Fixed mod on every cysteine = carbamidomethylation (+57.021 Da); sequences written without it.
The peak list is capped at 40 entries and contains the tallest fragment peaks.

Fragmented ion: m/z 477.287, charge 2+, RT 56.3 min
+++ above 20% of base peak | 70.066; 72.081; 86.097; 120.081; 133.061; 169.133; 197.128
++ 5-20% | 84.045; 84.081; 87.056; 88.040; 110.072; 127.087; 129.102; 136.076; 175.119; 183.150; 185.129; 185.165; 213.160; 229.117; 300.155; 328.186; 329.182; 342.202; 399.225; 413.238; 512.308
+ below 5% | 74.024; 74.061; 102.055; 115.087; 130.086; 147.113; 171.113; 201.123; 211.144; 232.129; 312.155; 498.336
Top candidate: VLDLAIPVN, 50% or VLDLALPVN, 50%
Observed mass: 952.559 Da
Peak identities (best match):
imm. P: 70.066
imm. V: 72.081
imm. L/I: 86.097
imm. N: 87.056
imm. D: 88.040
y1: 133.061
internal PV-CO: 169.133
internal IP-CO: 183.150
internal LA: 185.129
a2: 185.165
internal PV: 197.128
internal LD-CO: 201.123
internal IP: 211.144
b2: 213.160
internal LD: 229.117
y2: 232.129
internal DLA: 300.155
y3-NH3: 312.155
b3: 328.186
y3: 329.182
internal LDL: 342.202
internal LDLA: 413.238
b5: 512.308

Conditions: enzyme=trypsin. Fragmentation: HCD.